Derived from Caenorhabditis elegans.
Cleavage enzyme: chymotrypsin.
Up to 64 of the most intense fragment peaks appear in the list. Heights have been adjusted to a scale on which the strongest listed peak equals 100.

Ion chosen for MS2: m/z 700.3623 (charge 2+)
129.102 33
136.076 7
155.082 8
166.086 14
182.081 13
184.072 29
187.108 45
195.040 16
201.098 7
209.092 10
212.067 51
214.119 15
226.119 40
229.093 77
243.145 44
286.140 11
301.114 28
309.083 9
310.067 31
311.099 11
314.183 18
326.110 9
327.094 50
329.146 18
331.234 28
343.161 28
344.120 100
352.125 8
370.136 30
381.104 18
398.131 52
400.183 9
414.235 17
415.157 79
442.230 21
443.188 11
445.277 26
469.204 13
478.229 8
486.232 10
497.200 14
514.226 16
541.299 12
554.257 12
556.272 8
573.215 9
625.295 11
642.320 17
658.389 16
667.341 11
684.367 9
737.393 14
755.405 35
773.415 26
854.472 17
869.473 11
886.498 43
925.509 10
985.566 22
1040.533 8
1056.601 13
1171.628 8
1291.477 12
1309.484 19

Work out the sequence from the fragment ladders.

Converting the precursor at m/z 700.3623 (2+) to neutral mass gives 1398.710 Da.

The y ladder begins at 19.018 (water plus a proton) and is read from the C-terminus:
y? 331.234: +312.216 = tentatively R + R
y? 445.277: +114.043 = N
y? 658.389: +213.112 = a gap that may be G + R, or N + V (this step gives no order)
y? 773.415: +115.026 = D
y? 886.498: +113.083 = L/I
y? 985.566: +99.068 = V
y? 1056.601: +71.035 = A
y? 1171.628: +115.027 = D
Whole peptide (MH+) minus the last y ion: 228.09 = a gap that may be M + P, or N + N (this step gives no order)

b series (read from the N-terminus; start 1.007, a proton):
b2 229.093: +228.086 = a gap that may be M + P, or N + N (this step gives no order)
b3 344.120: +115.027 = D
b4 415.157: +71.037 = A
b5 514.226: +99.069 = V

Putting the steps together: [228.086 Da]DAVLD[213.112 Da]N[312.216 Da]. This is not a full sequence. Each L may be isoleucine.

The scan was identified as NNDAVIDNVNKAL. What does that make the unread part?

228.086 Da is NN, whose residues add up to 228.086.
213.112 Da is NV, whose residues add up to 213.111.
312.216 Da is KAL, whose residues add up to 312.216.
Total: 1398.710 Da calculated, 1398.710 Da from the precursor.

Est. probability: 99%
Peak annotations: 201.098 -> a2+, 212.067 -> b2-NH3+, 214.119 -> int NV, 229.093 -> b2+, 243.145 -> int NK, 286.140 -> int DAV, 301.114 -> int NDA, 314.183 -> int NKA, 326.110 -> b3-H2O+, 327.094 -> b3-NH3+, 329.146 -> int DNV, 331.234 -> y3+, 343.161 -> int IDN, 344.120 -> b3+, 398.131 -> b4-NH3+, 400.183 -> int NDAV, 415.157 -> b4+, 442.230 -> int VIDN, 443.188 -> int DNVN, 445.277 -> y4+, 486.232 -> a5+, 497.200 -> b5-NH3+, 514.226 -> b5+, 658.389 -> y6+, 755.405 -> y7-H2O+, 773.415 -> y7+, 869.473 -> y8-NH3+, 886.498 -> y8+, 985.566 -> y9+, 1056.601 -> y10+, 1171.628 -> y11+